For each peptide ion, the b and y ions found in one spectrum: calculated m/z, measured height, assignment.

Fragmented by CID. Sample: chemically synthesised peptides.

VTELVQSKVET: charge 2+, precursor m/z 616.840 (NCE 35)
201.123 [23][b2] 249.108 [80][y2] 282.155 [1][y5^2] 330.166 [76][b3] 346.185 [1][y6^2] 348.177 [25][y3] 395.719 [3][y7^2] 443.250 [172][b4] 443.256 [172][b8^2] 452.261 [5][y8^2]
476.271 [66][y4] 492.790 [172][b9^2] 516.782 [21][y9^2] 542.318 [201][b5] 557.311 [1000][b10^2] 563.304 [119][y5] 567.306 [10][y10^2] 670.377 [104][b6] 691.362 [167][y6] 757.409 [67][b7]
790.430 [101][y7] 885.504 [223][b8] 903.515 [35][y8] 984.572 [633][b9] 1032.557 [32][y9] 1113.615 [193][b10] 1133.605 [2][y10]

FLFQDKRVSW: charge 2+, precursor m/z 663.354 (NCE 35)
205.097 [97][y1] 261.160 [206][b2] 292.129 [94][y2] 338.200 [16][y5^2] 390.208 [37][b6^2] 391.198 [185][y3] 408.228 [88][b3] 468.259 [64][b7^2] 517.793 [120][b8^2] 533.277 [1000][y8^2]
536.287 [82][b4] 547.299 [431][y4] 561.309 [573][b9^2] 589.819 [314][y9^2] 651.314 [319][b5] 675.394 [677][y5] 779.409 [14][b6] 790.421 [348][y6] 918.479 [334][y7] 935.510 [109][b7]
1034.578 [81][b8] 1065.548 [405][y8] 1121.610 [96][b9] 1178.632 [6][y9]

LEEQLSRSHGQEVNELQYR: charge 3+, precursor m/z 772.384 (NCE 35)
243.134 [98][b2] 290.166 [15][y4^2] 338.182 [49][y2] 372.177 [57][b3] 461.243 [12][y7^2] 466.241 [153][y3] 472.246 [43][b8^2] 500.235 [77][b4] 525.764 [20][y8^2] 540.775 [211][b9^2]
569.286 [234][b10^2] 579.325 [364][y4] 613.319 [85][b5] 618.304 [26][y10^2] 633.315 [449][b11^2] 686.834 [361][y11^2] 697.837 [1000][b12^2] 700.351 [176][b6] 708.367 [261][y5] 730.350 [233][y12^2]
747.371 [289][b13^2] 804.392 [164][b14^2] 808.400 [90][y13^2] 822.410 [729][y6] 851.916 [770][y14^2] 856.452 [146][b7] 868.914 [208][b15^2] 908.458 [564][y15^2] 921.479 [441][y7] 925.456 [86][b16^2]
943.484 [122][b8] 972.488 [421][y16^2] 989.485 [307][b17^2] 1037.009 [811][y17^2] 1050.521 [347][y8] 1071.016 [116][b18^2] 1080.543 [385][b9] 1137.565 [58][b10] 1178.580 [97][y9] 1235.601 [362][y10]
1265.623 [14][b11] 1372.660 [7][y11] 1394.666 [3][b12] 1493.734 [9][b13]

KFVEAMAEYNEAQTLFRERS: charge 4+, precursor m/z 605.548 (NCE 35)
183.103 [4][y4^3] 188.123 [1][b3^2] 196.100 [1][y3^2] 232.126 [2][y5^3] 262.151 [5][y2] 269.821 [2][y6^3] 274.151 [14][y4^2] 276.171 [10][b2] 288.163 [3][b5^2] 346.189 [4][y8^3]
347.685 [55][y5^2] 353.683 [32][b6^2] 369.868 [7][y9^3] 375.239 [61][b3] 389.202 [147][b7^2] 391.194 [20][y3] 404.227 [27][y6^2] 450.897 [103][y11^3] 453.723 [170][b8^2] 454.751 [103][y7^2]
504.282 [50][b4] 505.251 [486][y12^3] 518.780 [185][y8^2] 535.255 [190][b9^2] 547.295 [16][y4] 548.266 [102][y13^3] 554.299 [418][y9^2] 571.945 [312][y14^3] 575.319 [275][b5] 592.276 [132][b10^2]
615.625 [56][y15^3] 618.820 [413][y10^2] 639.304 [40][y16^3] 656.798 [252][b11^2] 675.842 [1000][y11^2] 677.000 [201][b17^3] 682.318 [23][y17^3] 692.316 [40][b12^2] 694.363 [16][y5] 706.359 [394][b6]
715.341 [19][y18^3] 720.014 [8][b18^3] 756.345 [46][b13^2] 757.373 [974][y12^2] 764.364 [44][y19^3] 772.048 [28][b19^3] 777.396 [216][b7] 806.869 [24][b14^2] 807.447 [39][y6] 821.895 [432][y13^2]
857.413 [275][y14^2] 863.411 [44][b15^2] 906.439 [290][b8] 908.495 [51][y7] 922.933 [10][y15^2] 936.945 [5][b16^2] 958.452 [6][y16^2] 1014.996 [1][b17^2] 1022.973 [6][y17^2] 1036.553 [2][y8]
1069.502 [34][b9] 1072.507 [5][y18^2] 1079.517 [1][b18^2] 1107.591 [1][y9] 1157.568 [3][b19^2] 1183.545 [4][b10] 1383.625 [1][b12]

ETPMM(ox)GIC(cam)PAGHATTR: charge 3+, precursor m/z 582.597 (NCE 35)
175.119 [3][y1] 189.111 [1][y3^2] 231.098 [6][b2] 276.167 [3][y2] 293.159 [2][y5^2] 321.670 [4][y6^2] 328.150 [3][b3] 357.188 [7][y7^2] 377.214 [7][y3] 405.714 [31][y8^2]
448.251 [4][y4] 459.191 [7][b4] 485.730 [194][y9^2] 542.272 [20][y10^2] 570.783 [1000][y11^2] 606.226 [4][b5] 642.332 [5][y6] 644.300 [67][y12^2] 649.770 [4][b12^2] 663.248 [9][b6]
685.289 [6][b13^2] 709.820 [34][y13^2] 713.369 [2][y7] 758.347 [161][y14^2] 776.332 [7][b7] 786.336 [9][b15^2] 808.871 [11][y15^2] 810.422 [3][y8] 936.362 [4][b8] 970.452 [1][y9]
1033.415 [1][b9] 1104.452 [1][b10] 1470.617 [1][b14]

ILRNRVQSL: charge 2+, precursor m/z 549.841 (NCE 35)
219.134 [27][y2] 227.175 [11][b2] 249.163 [1][b4^2] 301.685 [1][y5^2] 327.214 [39][b5^2] 347.193 [6][y3] 358.706 [1][y6^2] 376.748 [22][b6^2] 383.277 [24][b3] 436.757 [27][y7^2]
440.777 [41][b7^2] 446.261 [5][y4] 484.293 [103][b8^2] 493.299 [1000][y8^2] 497.319 [13][b4] 602.362 [18][y5] 653.421 [11][b5] 716.405 [61][y6] 752.489 [5][b6] 872.506 [3][y7]
880.548 [1][b7] 985.590 [1][y8]

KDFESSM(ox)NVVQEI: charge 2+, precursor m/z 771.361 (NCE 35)
244.129 [19][b2] 261.145 [54][y2] 389.203 [154][y3] 391.198 [24][b3] 421.173 [5][b7^2] 478.195 [12][b8^2] 488.271 [178][y4] 520.240 [104][b4] 527.729 [41][b9^2] 577.263 [54][b10^2]
587.340 [27][y5] 607.272 [91][b5] 641.293 [207][b11^2] 694.304 [65][b6] 701.383 [70][y6] 705.814 [1000][b12^2] 841.340 [96][b7] 848.418 [27][y7] 935.450 [95][y8] 955.383 [60][b8]
1022.482 [105][y9] 1054.451 [629][b9] 1151.525 [32][y10] 1153.519 [771][b10] 1281.578 [394][b11] 1298.593 [16][y11] 1410.621 [12][b12] 1413.620 [5][y12]

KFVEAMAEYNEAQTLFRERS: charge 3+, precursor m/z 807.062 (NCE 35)
262.151 [8][y2] 274.151 [1][y4^2] 276.171 [16][b2] 288.163 [1][b5^2] 375.239 [14][b3] 389.202 [1][b7^2] 391.194 [4][y3] 404.227 [2][y6^2] 453.723 [1][b8^2] 454.751 [3][y7^2]
504.282 [14][b4] 518.780 [6][y8^2] 535.255 [2][b9^2] 547.295 [8][y4] 554.299 [45][y9^2] 575.319 [24][b5] 592.276 [3][b10^2] 618.820 [11][y10^2] 675.842 [33][y11^2] 692.316 [7][b12^2]
694.363 [11][y5] 706.359 [31][b6] 756.345 [6][b13^2] 757.373 [154][y12^2] 777.396 [40][b7] 806.869 [1][b14^2] 807.447 [1][y6] 821.895 [116][y13^2] 857.413 [293][y14^2] 863.411 [4][b15^2]
906.439 [30][b8] 908.495 [5][y7] 922.933 [369][y15^2] 936.945 [5][b16^2] 958.452 [473][y16^2] 1014.996 [38][b17^2] 1022.973 [573][y17^2] 1069.502 [7][b9] 1072.507 [878][y18^2] 1079.517 [26][b18^2]
1107.591 [14][y9] 1146.042 [1000][y19^2] 1157.568 [1][b19^2] 1183.545 [4][b10] 1236.633 [1][y10] 1312.588 [7][b11] 1350.676 [1][y11] 1383.625 [2][b12] 1511.683 [1][b13] 1513.739 [2][y12]
1872.884 [1][b16]

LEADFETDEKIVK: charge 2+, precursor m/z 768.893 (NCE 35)
243.134 [69][b2] 246.181 [61][y2] 314.171 [38][b3] 359.265 [96][y3] 366.219 [3][y6^2] 429.198 [87][b4] 481.264 [11][y8^2] 487.360 [100][y4] 554.798 [130][y9^2] 576.266 [50][b5]
589.764 [17][b10^2] 612.311 [142][y10^2] 616.403 [173][y5] 646.306 [67][b11^2] 647.830 [1000][y11^2] 695.840 [39][b12^2] 705.309 [133][b6] 712.351 [141][y12^2] 731.430 [88][y6] 806.357 [23][b7]
832.477 [281][y7] 921.384 [91][b8] 961.520 [270][y8] 1050.426 [97][b9] 1108.589 [310][y9] 1178.521 [58][b10] 1223.615 [123][y10] 1291.605 [131][b11] 1294.652 [150][y11] 1390.674 [240][b12]
1423.695 [5][y12]

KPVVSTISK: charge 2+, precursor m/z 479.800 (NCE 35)
147.113 [17][y1] 212.650 [2][b4^2] 224.642 [1][y4^2] 226.155 [60][b2] 234.145 [68][y2] 256.166 [1][b5^2] 268.158 [1][y5^2] 325.223 [29][b3] 347.229 [12][y3] 367.226 [11][y7^2]
406.747 [24][b8^2] 415.753 [597][y8^2] 424.292 [47][b4] 448.277 [23][y4] 511.324 [12][b5] 535.309 [97][y5] 612.372 [12][b6] 634.377 [238][y6] 725.456 [97][b7] 733.445 [232][y7]
812.488 [107][b8] 830.498 [1000][y8]

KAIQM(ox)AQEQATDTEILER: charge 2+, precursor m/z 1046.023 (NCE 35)
304.162 [16][y2] 313.223 [12][b3] 417.246 [151][y3] 441.282 [42][b4] 524.269 [65][y9^2] 530.330 [243][y4] 558.279 [8][b10^2] 588.299 [35][y10^2] 588.317 [35][b5] 659.354 [164][b6]
659.372 [164][y5] 666.317 [5][b12^2] 752.368 [18][y13^2] 760.420 [1000][y6] 781.362 [13][b14^2] 787.413 [85][b7] 825.886 [16][y14^2] 875.447 [260][y7] 889.915 [54][y15^2] 894.446 [15][b16^2]
916.456 [176][b8] 946.457 [51][y16^2] 976.495 [468][y8] 1047.532 [80][y9] 1115.551 [107][b10] 1175.590 [422][y10] 1216.599 [64][b11] 1304.633 [442][y11] 1331.626 [450][b12] 1432.674 [273][b13]
1432.691 [273][y12] 1503.729 [362][y13] 1561.716 [81][b14] 1650.764 [133][y14] 1674.800 [81][b15] 1778.823 [51][y15] 1787.884 [40][b16] 1891.907 [13][y16] 1916.927 [77][b17] 1962.944 [9][y17]

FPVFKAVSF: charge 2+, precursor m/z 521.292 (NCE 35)
166.086 [54][y1] 245.128 [115][b2] 253.118 [123][y2] 276.163 [6][y5^2] 310.184 [1][b5^2] 344.197 [70][b3] 345.702 [13][b6^2] 349.697 [1][y6^2] 352.187 [5][y3] 395.237 [7][b7^2]
399.231 [57][y7^2] 423.224 [7][y4] 438.753 [79][b8^2] 447.758 [1000][y8^2] 491.265 [22][b4] 551.319 [77][y5] 619.360 [17][b5] 690.397 [19][b6] 698.387 [314][y6] 789.466 [167][b7]
797.456 [391][y7] 876.498 [71][b8] 894.508 [65][y8]